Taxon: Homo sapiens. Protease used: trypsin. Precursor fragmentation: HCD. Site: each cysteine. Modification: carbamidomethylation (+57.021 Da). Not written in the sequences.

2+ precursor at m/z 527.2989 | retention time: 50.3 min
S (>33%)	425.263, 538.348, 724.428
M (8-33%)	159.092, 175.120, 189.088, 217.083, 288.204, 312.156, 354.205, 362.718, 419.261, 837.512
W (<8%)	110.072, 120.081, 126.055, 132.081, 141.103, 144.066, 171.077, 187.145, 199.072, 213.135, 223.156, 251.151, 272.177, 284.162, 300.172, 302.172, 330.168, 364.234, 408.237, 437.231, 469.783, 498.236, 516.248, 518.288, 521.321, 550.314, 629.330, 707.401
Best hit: DTIWLHIR
Reliability: 99%
Theoretical neutral mass: 1052.5767 Da
Share of listed intensity explained: 93%
Species: Homo sapiens
Order not shown by the fragments: none
Assignments: {"y5": 724.428, "y4": 538.348, "y3": 425.263, "b3-H2O": 312.156, "y6": 837.512, "b2": 217.083, "Imm-W": 159.092, "a2": 189.088, "y5^2+": 362.718, "y1": 175.120, "y2": 288.204, "y5-NH3^2+": 354.205, "y6^2+": 419.261, "b4": 516.248, "internal-IW-CO": 272.177, "b2-H2O": 199.072, "b3": 330.168, "internal-IW": 300.172, "internal-LH": 251.151, "y3-NH3": 408.237, "internal-WLH": 437.231, "y5-NH3": 707.401, "Imm-H": 110.072, "y7^2+": 469.783, "internal-LH-CO": 223.156, "internal-IWLH": 550.314, "a3": 302.172, "y4-NH3": 521.321, "internal-LHI": 364.234, "parent-H2O^2+": 518.288, "b5": 629.330, "b4-H2O": 498.236}